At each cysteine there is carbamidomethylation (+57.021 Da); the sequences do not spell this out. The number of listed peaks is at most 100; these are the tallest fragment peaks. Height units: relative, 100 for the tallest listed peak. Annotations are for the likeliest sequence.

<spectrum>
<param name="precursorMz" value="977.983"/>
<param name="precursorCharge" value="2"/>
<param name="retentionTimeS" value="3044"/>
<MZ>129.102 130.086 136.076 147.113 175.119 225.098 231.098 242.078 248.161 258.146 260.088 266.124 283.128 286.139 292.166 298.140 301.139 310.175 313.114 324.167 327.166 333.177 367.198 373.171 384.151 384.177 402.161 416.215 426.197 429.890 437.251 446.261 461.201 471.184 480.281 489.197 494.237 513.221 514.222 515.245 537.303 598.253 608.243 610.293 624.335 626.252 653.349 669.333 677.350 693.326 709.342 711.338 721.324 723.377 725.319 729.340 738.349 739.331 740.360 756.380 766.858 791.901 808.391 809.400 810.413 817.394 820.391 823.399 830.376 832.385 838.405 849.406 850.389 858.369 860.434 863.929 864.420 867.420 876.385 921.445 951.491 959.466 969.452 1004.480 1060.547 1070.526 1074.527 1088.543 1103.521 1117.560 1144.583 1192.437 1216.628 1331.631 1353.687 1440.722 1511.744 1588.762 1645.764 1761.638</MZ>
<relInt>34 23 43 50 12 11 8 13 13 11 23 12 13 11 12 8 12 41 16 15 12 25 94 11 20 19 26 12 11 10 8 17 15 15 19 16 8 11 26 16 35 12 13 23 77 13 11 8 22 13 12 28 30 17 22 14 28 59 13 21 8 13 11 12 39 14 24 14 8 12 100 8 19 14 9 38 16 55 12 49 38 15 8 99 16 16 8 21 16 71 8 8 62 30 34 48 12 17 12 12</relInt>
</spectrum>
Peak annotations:
147.113  y1
310.175  y2
367.198  y3
480.281  y4
537.303  y5
624.335  y6
867.420  y8
1004.480  y9
1117.560  y10
1353.687  y12
677.350  y12 2+
1440.722  y13
1511.744  y14
756.380  y14 2+
791.901  y15 2+
863.929  y17 2+
921.445  y18 2+
286.139  b3
373.171  b4
515.245  b6
739.331  b8
838.405  b9
951.491  b10
1088.543  b11
1331.631  b13
738.349  b15 2+
1588.762  b16
823.399  b17 2+
129.102  y1-H2O
130.086  y1-NH3
292.166  y2-H2O
849.406  y8-H2O
850.389  y8-NH3
426.197  b5-H2O
721.324  b8-H2O
820.391  b9-H2O
1070.526  b11-H2O
729.340  b15-H2O 2+
258.146  a3
711.338  a8
810.413  a9
1060.547  a11
225.098  int(SH)
242.078  int(N[Deamidated]GS-H2O)
260.088  int(N[Deamidated]GS)
266.124  int(HQ)
324.167  int(SHV)
437.251  int(SHVL)
494.237  int(LHQD)
136.076  immonium Y
Best hit: LN[Deamidated]GSAASHVLHQDSGLGYK (high)
Bond coverage: 17 of 18
Source protein: Terminal nucleotidyltransferase 5A (TENT5A, Q96IP4)
Location: 120-138
Organism: Homo sapiens
Observed mass: 1953.951 Da

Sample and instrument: Organism of origin: Homo sapiens. Sample conditions: clinical group: histologically normal; time: fetal; material: placenta; extract: basic reversed-phase peptide fractionation; method: basic reversed-phase fractionation, LTQ Orbitrap Elite; fraction: 07. Protease: trypsin. Fragmented using HCD.